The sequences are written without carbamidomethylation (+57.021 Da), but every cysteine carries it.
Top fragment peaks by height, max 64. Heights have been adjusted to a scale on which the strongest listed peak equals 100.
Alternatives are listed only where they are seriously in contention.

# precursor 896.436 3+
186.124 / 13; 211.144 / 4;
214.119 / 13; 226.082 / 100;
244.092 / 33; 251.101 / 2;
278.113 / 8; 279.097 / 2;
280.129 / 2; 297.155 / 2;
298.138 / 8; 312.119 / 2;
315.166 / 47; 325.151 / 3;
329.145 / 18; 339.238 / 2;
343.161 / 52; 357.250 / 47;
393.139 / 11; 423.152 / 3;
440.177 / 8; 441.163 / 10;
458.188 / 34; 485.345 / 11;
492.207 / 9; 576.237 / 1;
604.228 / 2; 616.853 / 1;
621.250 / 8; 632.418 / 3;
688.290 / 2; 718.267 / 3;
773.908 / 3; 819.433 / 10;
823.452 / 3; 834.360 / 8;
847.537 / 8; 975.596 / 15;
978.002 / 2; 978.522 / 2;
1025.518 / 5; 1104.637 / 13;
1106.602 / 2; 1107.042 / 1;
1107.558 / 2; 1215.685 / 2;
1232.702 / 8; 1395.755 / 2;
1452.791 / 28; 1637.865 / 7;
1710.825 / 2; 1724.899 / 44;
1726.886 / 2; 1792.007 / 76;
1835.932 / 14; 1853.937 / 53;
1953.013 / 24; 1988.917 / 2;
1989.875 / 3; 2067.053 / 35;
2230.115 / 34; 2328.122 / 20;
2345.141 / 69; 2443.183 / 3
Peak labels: 357.250 y3 +PIK, 485.345 y4 +K, 632.418 y5 +F, 847.537 y7 +SK, 975.596 y9 +GA, 1104.637 y10 +E, 1232.702 y11 +Q, 616.853 y11++, 1395.755 y12 +Y, 1452.791 y13 +G, 1637.865 y15 +GQ, 819.433 y15++, 1724.899 y16 +S, 1853.937 y17 +E, 1953.013 y18 +V, 2067.053 y19 +N, 2230.115 y20 +Y, 2345.141 y21 +D, 244.092 b2 +[+42.0106]-SN, 343.161 b3 +V, 458.188 b4 +D, 621.250 b5 +Y, 834.360 b7 +NV, 339.238 y3-H2O, 1835.932 y17-H2O, 1025.518 y19-NH3++, 1107.042 y20-NH3++, 2328.122 y21-NH3, 226.082 b2-H2O, 325.151 b3-H2O, 440.177 b4-H2O, 441.163 b4-NH3, 604.228 b5-NH3, 718.267 b6-NH3, 315.166 a3, 186.124 internal NV-CO, 211.144 internal PI, 214.119 internal NV, 251.101 internal DY-CO, 278.113 internal YN, 279.097 internal DY, 329.145 internal NVD, 393.139 internal DYN, 492.207 internal NVDY
Peptide call: [+42.0106]-SNVDYNVESGQGYQEGASKFKPIK - near certain
Modified residues: acetylation on the N-terminus; Chemical formula: C118H179N31O41; Matched intensity: 87%; Backbone bonds with an ion: 17 of 23; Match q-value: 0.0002; Protein's organism: Nitrososphaera viennensis; Measured neutral mass: 2686.286 Da

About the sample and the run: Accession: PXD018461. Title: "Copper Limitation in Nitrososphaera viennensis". Derived from Nitrososphaera viennensis EN76. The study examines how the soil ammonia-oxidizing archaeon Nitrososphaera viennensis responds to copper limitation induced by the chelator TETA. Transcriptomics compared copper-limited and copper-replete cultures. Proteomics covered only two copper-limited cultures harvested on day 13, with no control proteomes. Sample conditions: strain: EN76; material: cells; treatment: copper limitation (TETA chelator); time: 13 days; extract: TRIzol protein extract. Digestion enzyme: trypsin. What were the spectra measured on? Q Exactive Plus. Peaks come from MaxQuant's processed lists, in which most multiply charged fragments are given as 1+.